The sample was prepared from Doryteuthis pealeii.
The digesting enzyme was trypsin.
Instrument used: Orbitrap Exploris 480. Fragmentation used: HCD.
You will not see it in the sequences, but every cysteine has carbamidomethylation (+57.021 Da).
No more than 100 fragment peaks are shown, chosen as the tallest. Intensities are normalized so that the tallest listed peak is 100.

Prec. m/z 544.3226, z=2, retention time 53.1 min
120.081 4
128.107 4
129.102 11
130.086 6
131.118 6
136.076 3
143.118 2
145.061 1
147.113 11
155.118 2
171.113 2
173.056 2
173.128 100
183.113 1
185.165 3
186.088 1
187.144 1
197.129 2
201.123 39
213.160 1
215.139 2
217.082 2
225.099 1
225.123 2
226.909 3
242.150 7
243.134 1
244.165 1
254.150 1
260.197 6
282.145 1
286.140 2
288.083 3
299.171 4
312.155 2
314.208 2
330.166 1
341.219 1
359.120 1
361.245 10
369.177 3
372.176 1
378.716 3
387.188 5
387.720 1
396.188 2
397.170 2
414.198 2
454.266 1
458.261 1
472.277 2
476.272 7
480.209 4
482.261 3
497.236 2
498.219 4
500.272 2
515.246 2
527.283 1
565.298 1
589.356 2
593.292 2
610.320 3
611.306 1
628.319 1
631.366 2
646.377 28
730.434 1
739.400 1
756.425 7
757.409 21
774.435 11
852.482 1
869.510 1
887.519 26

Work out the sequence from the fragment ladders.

Since the precursor at m/z 544.3226 has charge 2+, its neutral mass is 1086.631 Da.

y ladder from the C-terminus, baseline water + proton = 19.018:
y1 147.113: +128.095 = K
y2 260.197: +113.084 = L/I
y3 361.245: +101.048 = T
y4 476.272: +115.027 = D
y5 589.356: +113.084 = L/I
y6 646.377: +57.021 = G
y7 774.435: +128.058 = Q
y8 887.519: +113.084 = L/I
End of the y ladder to MH+: 200.12 = maybe L/I + S, or T + V; order not shown

Reading the b ions from the N-terminus, with a proton (1.007) as the start:
b2 201.123: +200.116 = maybe L/I + S, or T + V; order not shown
b3 314.208: +113.085 = L/I

The steps fix {200.116}LQGLDTLK, where a mass stands for residues that they leave open. Any L could be I.

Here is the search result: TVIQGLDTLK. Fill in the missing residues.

200.116: TV, 200.116 by calculation
The peptide's calculated mass is 1086.628 Da.

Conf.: 0.99
Matched peaks: y1-H2O at 129.102, y1-NH3 at 130.086, internal GL-CO at 143.118, y1 at 147.113, internal GL at 171.113, a2 at 173.128, b2-H2O at 183.113, internal VI-CO at 185.165, internal QG at 186.088, internal TL-CO at 187.144, internal TL-H2O at 197.129, b2 at 201.123, internal VI at 213.160, internal TL at 215.139, internal DT at 217.082, internal IQ at 242.150, y2 at 260.197, internal GLD at 286.140, internal IQG at 299.171, internal LDT-H2O at 312.155, b3 at 314.208, internal LDT at 330.166, internal VIQ at 341.219, y3 at 361.245, y7-H2O++ at 378.716, internal GLDT at 387.188, y7++ at 387.720, internal QGLD at 414.198, y4-H2O at 458.261, y4 at 476.272, b5-NH3 at 482.261, y5 at 589.356, y6 at 646.377, y7-H2O at 756.425, y7-NH3 at 757.409, y7 at 774.435, y8-H2O at 869.510, y8 at 887.519